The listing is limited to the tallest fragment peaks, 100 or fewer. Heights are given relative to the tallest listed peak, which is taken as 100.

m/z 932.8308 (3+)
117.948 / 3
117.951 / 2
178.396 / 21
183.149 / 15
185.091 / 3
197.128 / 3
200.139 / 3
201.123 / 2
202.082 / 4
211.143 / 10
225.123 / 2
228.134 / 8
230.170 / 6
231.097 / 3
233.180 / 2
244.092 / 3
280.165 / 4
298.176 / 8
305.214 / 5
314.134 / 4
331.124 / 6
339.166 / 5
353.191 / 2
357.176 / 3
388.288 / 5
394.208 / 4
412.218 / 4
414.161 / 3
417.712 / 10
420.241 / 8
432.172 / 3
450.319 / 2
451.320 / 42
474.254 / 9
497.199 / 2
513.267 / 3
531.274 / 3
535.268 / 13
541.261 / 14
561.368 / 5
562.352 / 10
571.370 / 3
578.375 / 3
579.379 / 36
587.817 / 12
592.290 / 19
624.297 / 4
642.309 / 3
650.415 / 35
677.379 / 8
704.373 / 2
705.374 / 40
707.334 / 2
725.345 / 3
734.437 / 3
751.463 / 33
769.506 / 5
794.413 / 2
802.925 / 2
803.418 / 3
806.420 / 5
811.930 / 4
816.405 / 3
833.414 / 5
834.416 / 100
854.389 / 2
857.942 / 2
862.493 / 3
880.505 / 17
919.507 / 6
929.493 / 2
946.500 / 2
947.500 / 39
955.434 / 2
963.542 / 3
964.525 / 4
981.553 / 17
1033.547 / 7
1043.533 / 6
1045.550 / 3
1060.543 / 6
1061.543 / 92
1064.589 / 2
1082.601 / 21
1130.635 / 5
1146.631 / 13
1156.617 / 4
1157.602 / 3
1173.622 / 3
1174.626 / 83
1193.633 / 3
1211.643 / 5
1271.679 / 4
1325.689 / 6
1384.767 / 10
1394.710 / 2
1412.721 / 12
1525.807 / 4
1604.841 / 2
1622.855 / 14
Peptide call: [+304.2071]-DDGIEINLPISNETTETAQK[+304.2071]
Probability: 99%
Formula: C107[13C]14H200N26[15N]4O44 | Precursor error: +0.7 ppm | Precursor neutral mass: 2795.471 Da | Residues the ladder does not order: none
Assignments: 834.416 (b5), 1061.543 (b7), 1174.626 (b8), 451.320 (y1), 705.374 (b4), 947.500 (b6), 579.379 (y2), 650.415 (y3), 751.463 (y4), 1082.601 (y7), 592.290 (b3), 981.553 (y6), 880.505 (y5), 183.149 (internal LP-CO), 1622.855 (y12), 541.261 (internal PISNE), 1146.631 (a8), 535.268 (b2), 1412.721 (y10), 1384.767 (b10), 211.143 (internal LP), 562.352 (y2-NH3), 228.134 (internal IN), 298.176 (internal PIS), 420.241 (b1), 677.379 (a4), 1033.547 (a7), 331.124 (internal SNE), 1325.689 (y9), 1043.533 (b7-H2O), 919.507 (a6), 305.214 (whole tag), 806.420 (a5), 561.368 (y2-H2O), 1211.643 (y8), 339.166 (internal EIN-H2O), 202.082 (internal SN), 964.525 (y6-NH3), 811.930 (y12²⁺), 1156.617 (b8-H2O), 412.218 (internal PISN), 1525.807 (y11), 1271.679 (b9), 280.165 (internal PIS-H2O), 862.493 (y5-H2O), 816.405 (b5-H2O), 734.437 (y4-NH3), 963.542 (y6-H2O), 803.418 (y12-NH3²⁺), 357.176 (internal EIN), 1193.633 (y8-H2O), 1157.602 (b8-NH3), 231.097 (internal ET), 432.172 (internal SNET), 244.092 (internal NE), 642.309 (internal PISNET), 200.139 (internal IN-CO), 1604.841 (y12-H2O), 1394.710 (y10-H2O), 802.925 (y12-H2O²⁺), 929.493 (b6-H2O), 1064.589 (y7-H2O), 201.123 (internal IS)

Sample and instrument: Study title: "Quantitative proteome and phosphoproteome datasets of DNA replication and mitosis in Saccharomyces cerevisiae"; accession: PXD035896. Species: Saccharomyces cerevisiae. Experimental condition: strain: W303; material: cells; genotype: wild type; medium: YEPD (yeast extract, peptone, glucose); method: TMT isobaric labelling. Protease for the digest: trypsin. How were the ions fragmented? By HCD.